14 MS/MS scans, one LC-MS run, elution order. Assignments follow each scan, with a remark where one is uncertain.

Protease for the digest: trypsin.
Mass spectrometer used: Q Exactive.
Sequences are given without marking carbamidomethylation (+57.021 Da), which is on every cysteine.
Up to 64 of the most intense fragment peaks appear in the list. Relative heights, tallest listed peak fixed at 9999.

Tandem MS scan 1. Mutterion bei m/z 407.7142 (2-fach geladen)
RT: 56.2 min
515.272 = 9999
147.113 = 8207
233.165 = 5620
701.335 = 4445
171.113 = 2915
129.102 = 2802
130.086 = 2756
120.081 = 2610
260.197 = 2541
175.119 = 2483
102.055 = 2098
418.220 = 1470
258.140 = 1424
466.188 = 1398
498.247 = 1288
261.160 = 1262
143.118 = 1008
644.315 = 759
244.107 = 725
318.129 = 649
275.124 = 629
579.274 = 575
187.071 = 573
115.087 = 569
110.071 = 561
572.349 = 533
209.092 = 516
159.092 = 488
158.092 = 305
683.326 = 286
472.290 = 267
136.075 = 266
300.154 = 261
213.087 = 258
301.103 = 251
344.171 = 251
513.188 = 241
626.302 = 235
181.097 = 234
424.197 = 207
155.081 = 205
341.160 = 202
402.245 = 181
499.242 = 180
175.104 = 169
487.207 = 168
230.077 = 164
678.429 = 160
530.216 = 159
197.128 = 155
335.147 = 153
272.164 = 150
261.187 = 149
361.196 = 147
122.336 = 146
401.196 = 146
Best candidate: LGEPGWR
Probability correct: 0.99
Monoisotopic mass: 813.4133 Da; Order not shown by the fragments: none
Assignments: imm. E 102.06, a2 143.12, PG internal 155.08, y1-NH3 158.09, imm. W 159.09, b2 171.11, y1 175.12, GE internal 187.07, GW internal 244.11, y4²⁺ 258.14, a3 272.16, b3 300.15, PGW internal 341.16, y2-NH3 344.17, y2 361.20, y3-NH3 401.20, y3 418.22, y4-NH3 498.25, y4 515.27, y5-H2O 626.30, y5 644.32, y6-H2O 683.33, y6 701.34

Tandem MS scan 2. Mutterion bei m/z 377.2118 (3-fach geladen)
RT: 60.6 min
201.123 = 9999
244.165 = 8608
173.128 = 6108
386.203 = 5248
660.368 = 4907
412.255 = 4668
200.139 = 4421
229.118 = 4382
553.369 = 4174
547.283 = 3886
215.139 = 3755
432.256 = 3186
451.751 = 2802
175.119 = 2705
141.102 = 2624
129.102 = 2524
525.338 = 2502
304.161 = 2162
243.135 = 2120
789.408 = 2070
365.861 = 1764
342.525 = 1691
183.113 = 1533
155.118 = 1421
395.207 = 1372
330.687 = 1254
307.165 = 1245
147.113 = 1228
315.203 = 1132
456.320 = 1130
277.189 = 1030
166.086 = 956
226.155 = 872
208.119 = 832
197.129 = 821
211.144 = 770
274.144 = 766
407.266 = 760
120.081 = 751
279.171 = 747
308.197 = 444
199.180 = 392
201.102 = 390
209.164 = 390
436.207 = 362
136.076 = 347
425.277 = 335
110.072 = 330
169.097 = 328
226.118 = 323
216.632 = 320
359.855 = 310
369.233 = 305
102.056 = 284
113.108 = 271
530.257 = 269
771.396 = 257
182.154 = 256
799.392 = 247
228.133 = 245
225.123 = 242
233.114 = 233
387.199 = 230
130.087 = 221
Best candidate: NILEIDKER
Probability correct: 0.99
Monoisotopic mass: 1128.6139 Da; Order not shown by the fragments: N1-I2
Assignments: imm. E 102.06, y1 175.12, a2 200.14, y3-NH3²⁺ 208.12, y3²⁺ 216.63, b2 228.13, y4²⁺ 274.14, y2 304.16, y5²⁺ 330.69, y6-H2O²⁺ 386.20, y6²⁺ 395.21, y3 432.26, y7²⁺ 451.75, y4-NH3 530.26, y4 547.28, y5 660.37, y6-H2O 771.40, y6 789.41

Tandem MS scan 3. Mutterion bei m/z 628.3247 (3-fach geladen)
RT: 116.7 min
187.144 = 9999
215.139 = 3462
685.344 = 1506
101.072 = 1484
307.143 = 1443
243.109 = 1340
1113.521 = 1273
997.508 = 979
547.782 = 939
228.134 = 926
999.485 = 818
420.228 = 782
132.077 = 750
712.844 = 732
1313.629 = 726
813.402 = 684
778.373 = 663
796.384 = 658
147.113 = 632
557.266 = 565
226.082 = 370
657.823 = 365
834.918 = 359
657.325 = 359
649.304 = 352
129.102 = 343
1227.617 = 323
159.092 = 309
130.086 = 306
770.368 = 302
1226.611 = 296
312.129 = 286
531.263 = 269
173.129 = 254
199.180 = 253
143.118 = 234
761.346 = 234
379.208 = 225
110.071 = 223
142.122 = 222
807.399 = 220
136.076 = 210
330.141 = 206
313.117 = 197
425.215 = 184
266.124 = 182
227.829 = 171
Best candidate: TLINQSLNWQHQLCK
Probability correct: 0.99
Monoisotopic mass: 1881.9520 Da; Order not shown by the fragments: T1-L2, N4-Q5, H11-Q12
Assignments: imm. Q 101.07, imm. H 110.07, y1-H2O 129.10, y1-NH3 130.09, y1 147.11, imm. W 159.09, a2 187.14, b2 215.14, IN internal 228.13, NQ internal 243.11, QH internal 266.12, y2 307.14, NQS-H2O internal 312.13, NQS internal 330.14, HQL internal 379.21, y3 420.23, y4-NH3 531.26, y8²⁺ 557.27, y10²⁺ 657.33, y10²⁺ iso1 657.82, y5 685.34, y11-NH3²⁺ 712.84, y12²⁺ 778.37, y6-NH3 796.38, y6 813.40, y13²⁺ 834.92, y7 999.49, y8 1113.52, y9 1226.61, y9 iso1 1227.62, y10 1313.63

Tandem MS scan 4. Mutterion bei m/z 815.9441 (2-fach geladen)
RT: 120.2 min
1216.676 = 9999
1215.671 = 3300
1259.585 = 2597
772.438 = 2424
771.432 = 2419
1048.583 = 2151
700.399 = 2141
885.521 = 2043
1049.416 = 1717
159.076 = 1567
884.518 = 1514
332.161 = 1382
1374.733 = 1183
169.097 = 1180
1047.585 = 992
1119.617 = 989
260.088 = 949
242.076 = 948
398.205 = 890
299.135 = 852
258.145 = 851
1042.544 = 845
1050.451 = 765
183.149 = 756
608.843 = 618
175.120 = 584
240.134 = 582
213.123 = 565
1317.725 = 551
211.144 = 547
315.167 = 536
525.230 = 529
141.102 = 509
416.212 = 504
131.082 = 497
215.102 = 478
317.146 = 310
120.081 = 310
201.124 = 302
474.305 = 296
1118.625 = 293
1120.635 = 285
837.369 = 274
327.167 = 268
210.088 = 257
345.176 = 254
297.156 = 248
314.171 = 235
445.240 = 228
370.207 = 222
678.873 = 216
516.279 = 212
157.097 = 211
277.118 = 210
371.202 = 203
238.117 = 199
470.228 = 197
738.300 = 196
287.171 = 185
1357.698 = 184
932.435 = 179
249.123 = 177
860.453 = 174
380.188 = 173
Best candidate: SAVGTPAYIAPEVLSR
Probability correct: 0.99
Monoisotopic mass: 1629.8726 Da; Order not shown by the fragments: P11-E12, V13-S15
Assignments: a2 131.08, b2 159.08, y1 175.12, b3-H2O 240.13, b3 258.15, a4 287.17, b4-H2O 297.16, b4 315.17, GTPA internal 327.17, PAY internal 332.16, b5-H2O 398.21, b5 416.21, y4 474.31, PAYIA internal 516.28, y13-NH3²⁺ 678.87, y6 700.40, y7 771.43, y15²⁺ 772.44, b9 860.45, y8 884.52, y9 1047.59, y10 1118.63, y11 1215.67

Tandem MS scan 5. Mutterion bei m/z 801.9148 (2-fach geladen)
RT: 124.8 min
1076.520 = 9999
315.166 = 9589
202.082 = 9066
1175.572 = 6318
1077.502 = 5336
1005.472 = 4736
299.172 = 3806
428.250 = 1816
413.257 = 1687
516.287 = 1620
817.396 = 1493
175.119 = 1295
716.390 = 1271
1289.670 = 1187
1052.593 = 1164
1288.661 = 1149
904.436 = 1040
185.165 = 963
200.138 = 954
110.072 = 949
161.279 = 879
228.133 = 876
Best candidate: SNLLVATSWDNQVR
Probability correct: 0.99
Monoisotopic mass: 1601.8162 Da; Order not shown by the fragments: S1-N2, W9-D10, N11-V13
Assignments: y1 175.12, NL-CO internal 200.14, b2 202.08, NL internal 228.13, b3 315.17, b4 428.25, y4 516.29, y6 817.40, y7 904.44, y8 1005.47, y9 1076.52, y10 1175.57, y11 1288.66, y11 iso1 1289.67

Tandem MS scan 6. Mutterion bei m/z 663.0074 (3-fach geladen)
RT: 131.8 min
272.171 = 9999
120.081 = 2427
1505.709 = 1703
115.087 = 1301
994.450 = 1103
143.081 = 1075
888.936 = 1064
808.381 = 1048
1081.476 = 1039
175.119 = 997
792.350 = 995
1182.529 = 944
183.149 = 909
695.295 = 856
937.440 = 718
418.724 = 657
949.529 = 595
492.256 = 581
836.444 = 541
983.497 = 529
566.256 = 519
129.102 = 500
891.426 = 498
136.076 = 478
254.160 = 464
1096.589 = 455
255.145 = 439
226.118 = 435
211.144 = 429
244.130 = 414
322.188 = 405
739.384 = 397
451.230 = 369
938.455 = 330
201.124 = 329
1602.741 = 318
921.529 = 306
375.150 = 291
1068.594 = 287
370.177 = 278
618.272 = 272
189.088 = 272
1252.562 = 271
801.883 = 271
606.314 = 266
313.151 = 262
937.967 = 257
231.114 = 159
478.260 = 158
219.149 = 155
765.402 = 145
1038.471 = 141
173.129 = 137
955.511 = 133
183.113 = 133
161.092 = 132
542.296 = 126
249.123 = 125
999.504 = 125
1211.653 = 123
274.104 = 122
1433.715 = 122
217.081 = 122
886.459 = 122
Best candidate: IPPRPPGYAFVEFEDPR
Probability correct: 0.90
Monoisotopic mass: 1985.9999 Da; Order not shown by the fragments: I1-P2, P3-A9, E12-D15
Assignments: imm. F 120.08, imm. Y 136.08, y1 175.12, a2 183.15, b2 211.14, y2-H2O 254.16, y2-NH3 255.15, y2 272.17, y3-NH3 370.18, y6 792.35, y15²⁺ 888.94, y7 891.43, a9 921.53, b9 949.53, a10 1068.59, b10 1096.59, y13-H2O 1505.71

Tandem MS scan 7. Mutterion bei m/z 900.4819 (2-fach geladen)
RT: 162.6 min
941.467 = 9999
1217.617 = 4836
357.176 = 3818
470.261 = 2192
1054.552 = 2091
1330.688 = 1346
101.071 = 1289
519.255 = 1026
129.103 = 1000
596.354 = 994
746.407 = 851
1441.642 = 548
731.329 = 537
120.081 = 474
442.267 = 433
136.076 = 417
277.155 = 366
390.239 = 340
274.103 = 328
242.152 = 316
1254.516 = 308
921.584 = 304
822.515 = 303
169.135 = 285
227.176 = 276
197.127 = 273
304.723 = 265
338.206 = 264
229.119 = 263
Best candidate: LDQLIYIPLPDEQSR
Probability correct: 0.99
Monoisotopic mass: 1798.9465 Da; Order not shown by the fragments: L1-D2, P8-L9, P10-D11, E12-R15
Assignments: imm. Q 101.07, imm. Y 136.08, LI internal 227.18, b2 229.12, QL internal 242.15, IY internal 277.16, b3 357.18, LIY internal 390.24, a4 442.27, b4 470.26, y4 519.26, y6 731.33, b6 746.41, y8 941.47, y9 1054.55, y10 1217.62, y11 1330.69

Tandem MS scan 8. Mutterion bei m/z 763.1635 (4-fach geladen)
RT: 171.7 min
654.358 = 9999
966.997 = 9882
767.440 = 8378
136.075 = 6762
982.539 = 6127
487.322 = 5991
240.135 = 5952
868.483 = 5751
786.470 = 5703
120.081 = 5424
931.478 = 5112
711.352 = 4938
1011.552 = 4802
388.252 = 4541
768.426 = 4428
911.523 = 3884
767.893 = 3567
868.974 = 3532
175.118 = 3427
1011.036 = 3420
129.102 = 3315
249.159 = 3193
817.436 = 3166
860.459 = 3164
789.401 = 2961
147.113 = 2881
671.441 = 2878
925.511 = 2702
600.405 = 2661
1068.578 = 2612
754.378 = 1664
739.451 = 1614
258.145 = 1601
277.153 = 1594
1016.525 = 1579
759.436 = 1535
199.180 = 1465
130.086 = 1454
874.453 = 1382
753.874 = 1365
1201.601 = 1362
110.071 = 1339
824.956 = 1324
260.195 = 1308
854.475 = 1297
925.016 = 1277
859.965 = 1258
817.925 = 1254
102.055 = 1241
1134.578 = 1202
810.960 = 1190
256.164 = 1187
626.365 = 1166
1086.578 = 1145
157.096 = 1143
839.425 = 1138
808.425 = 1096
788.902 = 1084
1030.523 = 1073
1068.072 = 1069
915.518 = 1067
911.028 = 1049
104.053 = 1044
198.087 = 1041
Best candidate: RPIESALPSISRPIMSLDGNEDAIVGALK
Probability correct: 0.99
Monoisotopic mass: 3048.6278 Da; Order not shown by the fragments: R1-A6, P8-I14, G26-A27
Assignments: imm. E 102.06, imm. M 104.05, y1-H2O 129.10, y1-NH3 130.09, y1 147.11, VG internal 157.10, b3-H2O²⁺ 175.12, b4-NH3²⁺ 240.14, y2 260.20, y4 388.25, y5 487.32, y6 600.41, b6 654.36, y7 671.44, b14²⁺ 759.44, b7 767.44, y8 786.47, b15²⁺ 824.96, b16-NH3²⁺ 859.97, b16²⁺ 868.48, y9 915.52, b17²⁺ 925.02, b17²⁺ iso1 925.51, b18²⁺ 982.54, b19²⁺ 1011.04, y10-H2O 1011.55, b20²⁺ 1068.07, y11-H2O 1068.58, y11 1086.58, y12 1201.60

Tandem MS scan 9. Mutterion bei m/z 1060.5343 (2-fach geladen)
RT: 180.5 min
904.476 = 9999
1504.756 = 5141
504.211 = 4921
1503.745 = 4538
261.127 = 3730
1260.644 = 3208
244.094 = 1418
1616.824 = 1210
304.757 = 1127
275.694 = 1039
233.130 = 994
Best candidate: M(ox)LNEIGSVENIPDFIEGVK
Probability correct: 0.90
Monoisotopic mass: 2119.0507 Da; Order not shown by the fragments: M1-L2, N3-E4, I5-V8, E9-I11, P12-K19
Assignments: a2 233.13, NE internal 244.09, b2 261.13, b4 504.21, y8 904.48, y11 1260.64

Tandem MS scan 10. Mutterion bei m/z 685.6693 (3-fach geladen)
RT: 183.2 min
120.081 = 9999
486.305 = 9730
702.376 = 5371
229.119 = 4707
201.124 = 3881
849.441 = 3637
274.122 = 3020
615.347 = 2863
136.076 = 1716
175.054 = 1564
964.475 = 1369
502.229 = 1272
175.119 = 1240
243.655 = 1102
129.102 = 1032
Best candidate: VEIESLFDGTDFSEPLTR
Probability correct: 0.90
Monoisotopic mass: 2053.9844 Da; Order not shown by the fragments: V1-E2, I3-T10, P15-T17
Assignments: imm. F 120.08, y1 175.12, a2 201.12, b2 229.12, y4²⁺ 243.66, y4 486.31, y5 615.35, y6 702.38, y7 849.44, y8 964.48

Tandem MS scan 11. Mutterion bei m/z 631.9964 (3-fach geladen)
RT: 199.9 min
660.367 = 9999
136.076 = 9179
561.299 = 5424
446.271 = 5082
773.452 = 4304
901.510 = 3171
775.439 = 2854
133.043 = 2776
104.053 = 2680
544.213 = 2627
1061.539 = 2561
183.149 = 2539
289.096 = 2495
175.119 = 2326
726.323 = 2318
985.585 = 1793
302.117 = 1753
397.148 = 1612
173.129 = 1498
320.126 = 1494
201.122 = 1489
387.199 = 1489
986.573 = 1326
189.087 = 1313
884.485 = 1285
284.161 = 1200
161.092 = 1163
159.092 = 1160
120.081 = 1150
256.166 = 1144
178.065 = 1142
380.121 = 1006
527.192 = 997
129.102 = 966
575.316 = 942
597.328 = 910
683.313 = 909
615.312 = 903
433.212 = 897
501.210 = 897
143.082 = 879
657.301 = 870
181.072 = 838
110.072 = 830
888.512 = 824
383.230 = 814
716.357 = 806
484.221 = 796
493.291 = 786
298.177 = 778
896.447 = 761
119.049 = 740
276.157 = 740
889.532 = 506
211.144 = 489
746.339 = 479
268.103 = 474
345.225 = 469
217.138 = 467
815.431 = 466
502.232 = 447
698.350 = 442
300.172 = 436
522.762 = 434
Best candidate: TSMISLTVCQIVDTAVR
Probability correct: 0.99
Monoisotopic mass: 1892.9700 Da; Order not shown by the fragments: T1-S2, S5-V8, A15-V16
Assignments: imm. M 104.05, imm. C(cam) 133.04, a2 161.09, IS-CO internal 173.13, y1 175.12, b2 189.09, IS internal 201.12, CQ internal 289.10, b3-H2O 302.12, b3 320.13, y3 345.23, b4 433.21, y4 446.27, b5-H2O 502.23, y9-NH3²⁺ 522.76, y5 561.30, b6-H2O 615.31, y6 660.37, y7 773.45, b8-H2O 815.43, y8-NH3 884.49, y8 901.51, y9 1061.54

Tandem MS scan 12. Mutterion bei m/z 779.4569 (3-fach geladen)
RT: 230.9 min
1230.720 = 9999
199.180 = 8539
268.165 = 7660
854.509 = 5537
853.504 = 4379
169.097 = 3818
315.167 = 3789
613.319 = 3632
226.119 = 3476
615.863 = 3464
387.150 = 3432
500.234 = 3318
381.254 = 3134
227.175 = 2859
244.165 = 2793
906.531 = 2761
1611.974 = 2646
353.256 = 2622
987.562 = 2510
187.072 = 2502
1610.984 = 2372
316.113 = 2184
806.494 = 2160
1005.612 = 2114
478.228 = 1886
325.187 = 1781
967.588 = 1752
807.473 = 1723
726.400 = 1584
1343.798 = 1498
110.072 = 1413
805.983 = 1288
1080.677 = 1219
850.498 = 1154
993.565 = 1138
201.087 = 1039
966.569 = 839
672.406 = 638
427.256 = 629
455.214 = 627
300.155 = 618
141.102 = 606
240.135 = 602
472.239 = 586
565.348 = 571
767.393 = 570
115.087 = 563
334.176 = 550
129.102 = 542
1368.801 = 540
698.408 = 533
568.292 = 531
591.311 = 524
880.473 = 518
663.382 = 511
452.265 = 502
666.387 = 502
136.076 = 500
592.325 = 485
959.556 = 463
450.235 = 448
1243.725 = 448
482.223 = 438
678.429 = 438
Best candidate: LIGEEAIPAVLPQVVELLAHPK
Probability correct: 0.99
Monoisotopic mass: 2335.3515 Da; Order not shown by the fragments: G3-A6, P8-V10, P12-Q13, A19-H20, P21-K22
Assignments: imm. H 110.07, y1-H2O 129.10, a2 199.18, b2 227.18, y2 244.17, PAV internal 268.17, IGE internal 300.16, GEE internal 316.11, PQV internal 325.19, GEEA internal 387.15, ELLA internal 427.26, y4 452.27, y5 565.35, b6 613.32, y11²⁺ 615.86, y12²⁺ 672.41, y6 678.43, a7 698.41, b7 726.40, y15²⁺ 805.98, y7 807.47, y8 906.53, b10 993.57, y9 1005.61, y11 1230.72, y12 1343.80

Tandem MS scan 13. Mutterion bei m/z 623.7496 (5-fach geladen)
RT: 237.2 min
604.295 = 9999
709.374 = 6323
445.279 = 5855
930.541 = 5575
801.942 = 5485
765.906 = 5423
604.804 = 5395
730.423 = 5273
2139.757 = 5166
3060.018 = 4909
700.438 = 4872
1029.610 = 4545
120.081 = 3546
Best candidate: GGHAALPHHTIDPILAASNVIVSLQQLVSR
Probability correct: 0.60
Assignments: b14²⁺ 709.37, y6 730.42, y8 930.54, y9 1029.61

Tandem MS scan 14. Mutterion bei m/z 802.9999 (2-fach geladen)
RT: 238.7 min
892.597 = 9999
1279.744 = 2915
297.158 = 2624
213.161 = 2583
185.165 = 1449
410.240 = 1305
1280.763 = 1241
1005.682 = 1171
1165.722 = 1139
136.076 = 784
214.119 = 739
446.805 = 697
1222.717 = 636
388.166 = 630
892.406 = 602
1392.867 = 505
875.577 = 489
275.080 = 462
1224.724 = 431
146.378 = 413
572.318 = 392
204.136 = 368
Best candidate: VLLGGCIPPLLALLR
Probability correct: 0.90
Monoisotopic mass: 1603.9848 Da; Order not shown by the fragments: V1-L2, P8-R15
Assignments: a2 185.17, b2 213.16, GGC internal 275.08, LGGC internal 388.17, y8²⁺ 446.81, y8-NH3 875.58, y8 892.60, y9 1005.68, y10 1165.72, y11 1222.72, y12 1279.74